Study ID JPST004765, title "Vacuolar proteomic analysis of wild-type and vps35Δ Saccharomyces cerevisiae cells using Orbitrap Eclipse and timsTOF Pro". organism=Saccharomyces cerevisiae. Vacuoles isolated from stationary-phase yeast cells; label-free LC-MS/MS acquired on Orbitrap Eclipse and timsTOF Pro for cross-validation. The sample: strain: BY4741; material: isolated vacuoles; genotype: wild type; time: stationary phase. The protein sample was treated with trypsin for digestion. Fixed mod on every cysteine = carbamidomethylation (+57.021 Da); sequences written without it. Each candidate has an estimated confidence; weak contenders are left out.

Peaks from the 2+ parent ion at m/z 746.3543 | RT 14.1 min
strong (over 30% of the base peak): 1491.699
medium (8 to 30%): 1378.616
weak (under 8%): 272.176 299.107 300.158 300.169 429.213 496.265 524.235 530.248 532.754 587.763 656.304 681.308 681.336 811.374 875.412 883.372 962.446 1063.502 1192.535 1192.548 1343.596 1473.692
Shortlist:
1. LWETSGHWANYK (confident)
Chemical formula: C70H94N18O19; Theoretical neutral mass: 1490.6943 Da; Bond coverage: 6 of 11; Source protein: Threonine--tRNA ligase, cytoplasmic (THS1, P04801); Location: 389-400; Organism: Saccharomyces cerevisiae
Assignments: 681.336: y5; 875.412: y7; 962.446: y8; 1063.502: y9; 1192.535: y10; 1378.616: y11; 300.169: b2; 429.213: b3; 811.374: b7; 587.763: y10-H2O 2+; 681.308: y11-NH3 2+; 656.304: b6-H2O; 272.176: a2; 1491.699: prec